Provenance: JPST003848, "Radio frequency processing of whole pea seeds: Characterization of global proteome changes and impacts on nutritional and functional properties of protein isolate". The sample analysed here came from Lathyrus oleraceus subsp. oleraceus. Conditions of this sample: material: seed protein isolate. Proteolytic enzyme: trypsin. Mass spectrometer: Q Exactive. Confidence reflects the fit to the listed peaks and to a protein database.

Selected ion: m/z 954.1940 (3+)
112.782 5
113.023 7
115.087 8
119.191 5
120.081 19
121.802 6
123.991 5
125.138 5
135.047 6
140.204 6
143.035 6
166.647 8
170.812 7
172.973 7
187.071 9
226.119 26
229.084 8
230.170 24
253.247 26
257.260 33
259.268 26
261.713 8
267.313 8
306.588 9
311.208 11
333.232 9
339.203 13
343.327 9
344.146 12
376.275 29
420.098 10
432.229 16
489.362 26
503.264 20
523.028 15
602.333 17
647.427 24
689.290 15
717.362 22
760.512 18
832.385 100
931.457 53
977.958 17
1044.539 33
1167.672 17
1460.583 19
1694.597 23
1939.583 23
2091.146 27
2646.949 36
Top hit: [+229.1629]-SDAVDDVIVEDFLDPQLLSALK[+229.1629]
Estimated confidence: 99%
Could also be: none
Mods: a TMT 6/10/11-plex tag on the N-terminus and a TMT 6/10/11-plex tag on K22
Share of listed intensity explained: 52%
Backbone bonds with an ion: 11 of 21
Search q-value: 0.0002
Protein's organism: Pisum sativum
Neutral mass: 2859.560 Da
Order not fixed by the main ion series: S1-D2, V9-L17, S19-A20
Peak labels: y1 376.275, y2 489.362, y4 647.427, y5 760.512, b2 432.229, b3 503.264, b4 602.333, b5 717.362, b6 832.385, b7 931.457, b8 1044.539, internal DA 187.071, internal PQ 226.119, internal PQL 339.203, internal VED 344.146, imm. F 120.081, tag ion 230.170